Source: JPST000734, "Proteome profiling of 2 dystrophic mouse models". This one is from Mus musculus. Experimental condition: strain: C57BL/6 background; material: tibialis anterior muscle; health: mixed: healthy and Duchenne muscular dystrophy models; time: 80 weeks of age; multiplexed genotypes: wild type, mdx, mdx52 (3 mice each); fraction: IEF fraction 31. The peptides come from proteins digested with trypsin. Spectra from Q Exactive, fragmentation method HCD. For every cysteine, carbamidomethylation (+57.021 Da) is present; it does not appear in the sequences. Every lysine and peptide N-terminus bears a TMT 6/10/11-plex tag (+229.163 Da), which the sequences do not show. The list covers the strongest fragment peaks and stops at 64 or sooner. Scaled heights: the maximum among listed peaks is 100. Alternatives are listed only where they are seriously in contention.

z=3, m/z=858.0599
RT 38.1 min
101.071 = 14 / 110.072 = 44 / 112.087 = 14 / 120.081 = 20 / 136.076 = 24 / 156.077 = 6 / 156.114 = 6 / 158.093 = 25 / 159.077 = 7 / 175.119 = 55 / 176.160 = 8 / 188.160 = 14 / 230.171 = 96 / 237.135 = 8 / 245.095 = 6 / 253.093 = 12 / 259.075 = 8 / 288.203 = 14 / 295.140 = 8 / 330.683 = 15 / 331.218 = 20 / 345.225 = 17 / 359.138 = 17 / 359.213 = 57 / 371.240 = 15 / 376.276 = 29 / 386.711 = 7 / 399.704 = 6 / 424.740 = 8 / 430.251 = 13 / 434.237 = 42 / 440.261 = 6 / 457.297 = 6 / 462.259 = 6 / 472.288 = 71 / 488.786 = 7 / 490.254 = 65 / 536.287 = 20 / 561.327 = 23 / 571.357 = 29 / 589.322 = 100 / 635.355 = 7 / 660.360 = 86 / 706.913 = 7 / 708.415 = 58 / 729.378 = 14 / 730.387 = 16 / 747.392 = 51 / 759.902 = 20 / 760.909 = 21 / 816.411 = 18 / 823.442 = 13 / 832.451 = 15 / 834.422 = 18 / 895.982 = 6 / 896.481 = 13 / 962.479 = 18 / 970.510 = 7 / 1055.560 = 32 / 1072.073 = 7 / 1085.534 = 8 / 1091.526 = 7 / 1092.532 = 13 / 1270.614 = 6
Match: EMVASSQEM[Oxidation]GQDFDHVTM[Oxidation]LR
Match confidence: firm
Mods: oxidation on M9 and oxidation on M18
Chemical formula: C103[13C]4H171N28[15N]O38S3
Calculated monoisotopic mass: 2571.1607 Da
Bonds covered: 13 of 19
Protein's organism: Mus musculus
Measured neutral mass: 2571.158 Da
Stretches of unproven order: M9-D14, T17-M18
Explained peaks:
- 175.119: y1
- 288.203: y2
- 536.287: y4
- 635.355: y5
- 386.711: y6^2
- 359.213: b1
- 490.254: b2
- 589.322: b3
- 660.360: b4
- 747.392: b5
- 834.422: b6
- 962.479: b7
- 1091.526: b8
- 158.093: y1-NH3
- 371.240: y3-CH4SO
- 472.288: y4-CH4SO
- 571.357: y5-CH4SO
- 708.415: y6-CH4SO
- 823.442: y7-CH4SO
- 970.510: y8-CH4SO
- 1085.534: y9-CH4SO
- 1270.614: y11-CH4SO
- 729.378: b5-H2O
- 816.411: b6-H2O
- 331.218: a1
- 462.259: a2
- 561.327: a3
- 159.077: AS internal
- 237.135: HV internal
- 253.093: DH internal
- 101.071: immonium Q
- 110.072: immonium H
- 112.087: immonium R-NH3
- 120.081: immonium F
- 230.171: whole tag